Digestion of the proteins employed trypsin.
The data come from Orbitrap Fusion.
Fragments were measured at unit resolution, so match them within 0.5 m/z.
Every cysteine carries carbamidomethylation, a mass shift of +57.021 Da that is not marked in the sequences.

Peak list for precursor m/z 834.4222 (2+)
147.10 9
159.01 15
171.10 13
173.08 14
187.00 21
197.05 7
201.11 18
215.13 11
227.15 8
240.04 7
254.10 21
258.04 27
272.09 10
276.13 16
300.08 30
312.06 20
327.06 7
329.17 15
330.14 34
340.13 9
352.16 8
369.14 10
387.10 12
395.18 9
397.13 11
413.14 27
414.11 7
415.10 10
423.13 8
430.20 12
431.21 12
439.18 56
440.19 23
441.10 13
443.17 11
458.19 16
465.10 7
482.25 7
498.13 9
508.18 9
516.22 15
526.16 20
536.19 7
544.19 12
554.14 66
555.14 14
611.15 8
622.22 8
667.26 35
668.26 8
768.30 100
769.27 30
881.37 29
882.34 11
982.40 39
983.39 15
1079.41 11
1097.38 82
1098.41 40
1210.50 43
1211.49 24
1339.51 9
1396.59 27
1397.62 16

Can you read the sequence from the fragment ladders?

The precursor m/z of 834.4222 at charge 2+ translates to a neutral mass of 1666.830 Da.

Reading the y ions from the C-terminus, with water plus a proton (19.018) as the start:
y1 147.10: +128.08 = K/Q
y2 276.13: +129.03 = E
y3 439.18: +163.05 = Y
y4 554.14: +114.96 = D
y5 667.26: +113.12 = L/I
y6 768.30: +101.04 = T
y7 881.37: +113.07 = L/I
y8 982.40: +101.03 = T
y9 1097.38: +114.98 = D
y10 1210.50: +113.12 = L/I
y11 1339.51: +129.01 = E
y12 1396.59: +57.08 = G
Delta mass, final y ion to intact peptide (MH+): 271.25 = maybe D + R; order not shown

In the b series, reading runs from the N-terminus and begins at a proton (1.007):
b2 159.01: +158.00 = maybe A + S, or G + T; order not shown
b3 272.09: +113.08 = L/I
b4 329.17: +57.08 = G
b5 458.19: +129.02 = E

Putting the steps together: [158.00]LGELDTLTLDYE(K/Q). This is not a full sequence. L stands for leucine or isoleucine, which have the same mass.

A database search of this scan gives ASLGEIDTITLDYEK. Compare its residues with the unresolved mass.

The gap of 158.00 is AS, calculated 158.069.
Whole peptide: calculated 1666.830 Da, measured 1666.830.

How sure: 0.99
Matched peaks: 147.10 = y1 +K; 276.13 = y2 +E; 439.18 = y3 +Y; 554.14 = y4 +D; 667.26 = y5 +L; 768.30 = y6 +T; 881.37 = y7 +I; 982.40 = y8 +T; 1097.38 = y9 +D; 1210.50 = y10 +I; 1339.51 = y11 +E; 1396.59 = y12 +G; 159.01 = b2 +AS; 272.09 = b3 +L; 329.17 = b4 +G; 458.19 = b5 +E; 258.04 = y2-H2O; 536.19 = y4-H2O; 1079.41 = y9-H2O; 254.10 = b3-H2O; 430.20 = a5; 555.14 = y4 M+1; 1098.41 = y9 M+1; 1397.62 = y12 M+1